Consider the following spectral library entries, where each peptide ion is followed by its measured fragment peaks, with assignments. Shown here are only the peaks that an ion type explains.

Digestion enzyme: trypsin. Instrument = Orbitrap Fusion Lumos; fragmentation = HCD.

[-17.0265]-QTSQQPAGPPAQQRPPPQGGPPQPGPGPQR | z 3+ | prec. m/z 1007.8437
198.087  14 [internal SQ-H2O],
216.098  29 [internal SQ],
226.119  11 [internal QP],
299.135  11 [internal TSQ-H2O],
317.146  16 [internal TSQ],
410.167  14 [b4-H2O],
428.178  22 [b4],
445.205  11 [internal TSQQ],
556.237  26 [b5],
691.353  12 [y7-NH3],
708.379  35 [y7],
733.880  14 [y15++],
782.407  11 [y16++],
860.456  9 [y17++],
933.492  11 [y9],
988.516  9 [y19++],
1030.543  13 [y10],
1072.560  28 [y21++],
1112.577  10 [y22-NH3++],
1121.087  46 [y22++],
1144.588  14 [y12],
1149.598  49 [y23++],
1185.117  14 [y24++],
1225.133  10 [y25-NH3++],
1233.643  100 [y25++],
1369.700  10 [y14],
1563.806  35 [y16]
Probability correct: 99%